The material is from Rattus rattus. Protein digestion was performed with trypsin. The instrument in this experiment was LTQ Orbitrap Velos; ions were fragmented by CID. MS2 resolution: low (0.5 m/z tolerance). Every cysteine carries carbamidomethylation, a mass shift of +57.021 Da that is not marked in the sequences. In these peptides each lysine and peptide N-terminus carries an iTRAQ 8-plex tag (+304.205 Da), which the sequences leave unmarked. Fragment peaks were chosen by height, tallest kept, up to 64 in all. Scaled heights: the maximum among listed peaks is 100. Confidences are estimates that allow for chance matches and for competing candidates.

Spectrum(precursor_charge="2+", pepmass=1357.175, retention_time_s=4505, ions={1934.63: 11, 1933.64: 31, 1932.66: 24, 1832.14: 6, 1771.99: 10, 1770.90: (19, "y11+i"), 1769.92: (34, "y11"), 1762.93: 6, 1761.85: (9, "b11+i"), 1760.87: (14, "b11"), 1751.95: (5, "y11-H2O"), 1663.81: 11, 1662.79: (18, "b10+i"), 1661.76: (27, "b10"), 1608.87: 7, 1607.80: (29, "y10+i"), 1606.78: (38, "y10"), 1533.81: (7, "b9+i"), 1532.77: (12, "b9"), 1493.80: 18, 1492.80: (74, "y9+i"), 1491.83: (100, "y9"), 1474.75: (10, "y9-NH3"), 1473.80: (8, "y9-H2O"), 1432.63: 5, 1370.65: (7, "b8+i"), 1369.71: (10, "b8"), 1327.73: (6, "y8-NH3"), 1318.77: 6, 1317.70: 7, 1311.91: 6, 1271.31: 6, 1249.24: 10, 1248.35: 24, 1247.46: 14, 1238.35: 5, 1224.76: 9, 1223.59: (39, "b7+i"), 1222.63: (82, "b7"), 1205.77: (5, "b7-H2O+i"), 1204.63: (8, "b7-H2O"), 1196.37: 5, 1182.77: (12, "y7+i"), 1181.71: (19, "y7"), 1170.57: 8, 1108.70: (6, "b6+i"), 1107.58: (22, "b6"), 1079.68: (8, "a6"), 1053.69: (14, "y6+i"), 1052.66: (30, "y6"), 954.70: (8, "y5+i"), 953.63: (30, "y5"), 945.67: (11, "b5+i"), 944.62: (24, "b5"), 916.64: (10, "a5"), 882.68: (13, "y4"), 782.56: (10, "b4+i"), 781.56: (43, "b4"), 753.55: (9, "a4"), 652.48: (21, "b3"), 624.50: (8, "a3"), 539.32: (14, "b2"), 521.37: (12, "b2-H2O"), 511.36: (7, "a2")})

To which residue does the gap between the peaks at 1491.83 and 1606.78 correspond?
The gap comes to 114.95. The residue that fits is aspartate (D), residue mass 115.03.

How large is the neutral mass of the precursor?
With 1.00728 as the proton mass, (m/z − 1.00728) × 2 = 2712.335 Da.

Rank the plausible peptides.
{"SFLEYYDFYEVACKDR": "99%"}

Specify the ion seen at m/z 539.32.
What appears at m/z 539.32 is b2, namely the first 2 residues (SF), charge 1+.

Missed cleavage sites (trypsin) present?
1 left uncut: after K14.

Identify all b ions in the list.
b2, b3, b4, b5, b6, b7, b8, b9, b10 and b11.

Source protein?
Ubiquitin-conjugating enzyme E2 Z (Ube2z, Q3B7D1, Rattus norvegicus), residues 276 to 291.